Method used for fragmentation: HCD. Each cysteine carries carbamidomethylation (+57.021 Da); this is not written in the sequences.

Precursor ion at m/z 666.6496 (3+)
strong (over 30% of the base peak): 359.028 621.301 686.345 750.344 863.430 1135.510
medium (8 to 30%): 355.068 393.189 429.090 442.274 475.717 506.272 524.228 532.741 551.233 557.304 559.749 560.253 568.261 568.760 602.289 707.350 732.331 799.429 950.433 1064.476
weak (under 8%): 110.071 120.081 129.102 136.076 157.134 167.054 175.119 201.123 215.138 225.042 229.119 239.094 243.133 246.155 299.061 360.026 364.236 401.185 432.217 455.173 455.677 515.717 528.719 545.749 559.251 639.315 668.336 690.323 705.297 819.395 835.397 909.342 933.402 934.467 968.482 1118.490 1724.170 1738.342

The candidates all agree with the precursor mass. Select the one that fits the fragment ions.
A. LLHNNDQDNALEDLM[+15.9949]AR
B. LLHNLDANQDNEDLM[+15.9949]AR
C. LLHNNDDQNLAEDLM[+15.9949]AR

Chosen: A (LLHNNDQDNALEDLM[+15.9949]AR).

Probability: 99%
Peaks accounted for:
| m/z | ion |
|---|---|
| 110.071 | imm H |
| 175.119 | y1 |
| 201.123 | internal-DL-CO |
| 215.138 | internal-LE-CO |
| 229.119 | internal-DL |
| 243.133 | internal-LE |
| 246.155 | y2 |
| 364.236 | b3 |
| 393.189 | y3 |
| 432.217 | y7^2 |
| 442.274 | y4-CH4SO |
| 475.717 | b8^2 |
| 506.272 | y4 |
| 524.228 | b9-NH3^2 |
| 532.741 | b9^2 |
| 557.304 | y5-CH4SO |
| 559.251 | b10-H2O^2 |
| 559.749 | b10-NH3^2 |
| 560.253 | b10-NH3^2+i |
| 568.261 | b10^2 |
| 568.760 | b10^2+i |
| 621.301 | y5 |
| 686.345 | y6-CH4SO |
| 690.323 | b6-NH3 |
| 707.350 | b6 |
| 732.331 | y6-H2O |
| 750.344 | y6 |
| 799.429 | y7-CH4SO |
| 835.397 | b7 |
| 863.430 | y7 |
| 933.402 | b8-NH3 |
| 934.467 | y8 |
| 950.433 | b8 |
| 1064.476 | b9 |
| 1118.490 | b10-NH3 |
| 1135.510 | b10 |